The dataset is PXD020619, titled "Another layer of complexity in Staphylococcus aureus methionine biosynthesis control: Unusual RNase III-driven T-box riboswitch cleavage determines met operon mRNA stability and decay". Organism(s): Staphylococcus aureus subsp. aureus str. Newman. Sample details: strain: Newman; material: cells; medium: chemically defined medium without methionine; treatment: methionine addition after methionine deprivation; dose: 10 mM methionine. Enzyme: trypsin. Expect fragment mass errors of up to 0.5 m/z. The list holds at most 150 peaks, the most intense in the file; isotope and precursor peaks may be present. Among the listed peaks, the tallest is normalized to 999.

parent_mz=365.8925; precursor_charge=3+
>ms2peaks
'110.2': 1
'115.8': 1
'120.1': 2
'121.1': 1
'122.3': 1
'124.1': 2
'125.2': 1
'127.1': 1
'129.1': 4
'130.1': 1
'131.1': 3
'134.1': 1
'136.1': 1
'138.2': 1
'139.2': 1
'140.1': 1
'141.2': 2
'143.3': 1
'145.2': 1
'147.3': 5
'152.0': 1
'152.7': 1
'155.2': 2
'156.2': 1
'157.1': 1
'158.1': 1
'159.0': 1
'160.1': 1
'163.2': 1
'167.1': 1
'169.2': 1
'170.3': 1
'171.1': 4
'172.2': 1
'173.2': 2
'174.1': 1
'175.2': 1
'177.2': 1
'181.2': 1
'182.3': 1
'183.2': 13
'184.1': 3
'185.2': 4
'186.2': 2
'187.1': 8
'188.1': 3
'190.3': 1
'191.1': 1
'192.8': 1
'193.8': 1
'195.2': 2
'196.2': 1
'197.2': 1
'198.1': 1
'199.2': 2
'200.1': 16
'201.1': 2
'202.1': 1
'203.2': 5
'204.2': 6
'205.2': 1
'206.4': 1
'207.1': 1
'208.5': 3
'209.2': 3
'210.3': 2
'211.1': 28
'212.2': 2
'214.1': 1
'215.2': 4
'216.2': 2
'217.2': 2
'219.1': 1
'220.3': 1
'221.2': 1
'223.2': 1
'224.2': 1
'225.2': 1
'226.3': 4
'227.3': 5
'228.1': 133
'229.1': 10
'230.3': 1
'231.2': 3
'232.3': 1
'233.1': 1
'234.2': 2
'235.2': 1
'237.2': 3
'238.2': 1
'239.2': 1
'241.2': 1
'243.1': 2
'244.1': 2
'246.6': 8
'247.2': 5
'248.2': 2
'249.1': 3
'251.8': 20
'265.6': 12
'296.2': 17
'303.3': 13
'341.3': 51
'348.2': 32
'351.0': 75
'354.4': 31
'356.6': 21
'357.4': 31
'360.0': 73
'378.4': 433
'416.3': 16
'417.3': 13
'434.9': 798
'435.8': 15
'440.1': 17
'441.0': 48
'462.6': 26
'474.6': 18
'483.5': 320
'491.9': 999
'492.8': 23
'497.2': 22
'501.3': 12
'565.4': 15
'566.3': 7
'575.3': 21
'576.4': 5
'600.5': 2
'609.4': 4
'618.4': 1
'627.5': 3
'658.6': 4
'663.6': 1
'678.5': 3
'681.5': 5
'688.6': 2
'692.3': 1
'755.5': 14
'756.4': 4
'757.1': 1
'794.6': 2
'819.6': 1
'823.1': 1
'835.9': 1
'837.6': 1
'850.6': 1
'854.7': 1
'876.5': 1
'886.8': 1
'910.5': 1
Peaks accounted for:
- 378.4: y6++
- 434.9: y7++ +I
- 491.9: y8++ +N
- 228.1: b2 +IN
- 341.3: b3 +I
- 360.0: precursor-H2O+++
Match: INIPQNLRK, probability 0.99
Modified residues: none
Precursor mass error: -0.3 ppm
Intensity explained: 69%
Protein match: Transcriptional regulator MraZ (mraZ, A6QG78)
Location: 87-95
Organism: Staphylococcus aureus
Observed mass: 1094.656 Da
Residues whose order the peaks leave open: P4-K9